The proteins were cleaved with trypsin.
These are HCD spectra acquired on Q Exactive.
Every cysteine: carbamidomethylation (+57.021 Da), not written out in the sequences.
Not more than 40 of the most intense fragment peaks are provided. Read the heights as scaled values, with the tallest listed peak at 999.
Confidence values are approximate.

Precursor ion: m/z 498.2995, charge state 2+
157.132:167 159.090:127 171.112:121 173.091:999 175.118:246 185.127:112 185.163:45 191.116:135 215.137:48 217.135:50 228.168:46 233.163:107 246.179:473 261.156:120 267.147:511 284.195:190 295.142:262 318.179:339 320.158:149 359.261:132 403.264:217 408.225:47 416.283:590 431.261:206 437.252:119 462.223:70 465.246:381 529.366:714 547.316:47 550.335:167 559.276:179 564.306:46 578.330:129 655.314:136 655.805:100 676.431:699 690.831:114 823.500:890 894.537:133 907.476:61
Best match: TAFFLGIVK
Chance of being right: 0.99
Close rivals: none found
Modifications: none
Formula: C50H78N10O11
Calculated mass: 994.5852 Da
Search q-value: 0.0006
Neutral mass: 994.584 Da
Order taken from the database: V8-K9
Explained peaks:
- 246.18: y2
- 359.26: y3
- 416.28: y4
- 529.37: y5
- 676.43: y6
- 823.50: y7
- 894.54: y8
- 173.09: b2
- 320.16: b3
- 228.17: y2-H2O
- 171.11: internal-LG
- 233.16: internal-FL-CO
- 261.16: internal-FL
- 267.15: internal-FF-CO
- 284.20: internal-LGI
- 295.14: internal-FF
- 318.18: internal-FLG
- 408.23: internal-FFL
- 431.26: internal-FLGI
- 465.25: internal-FFLG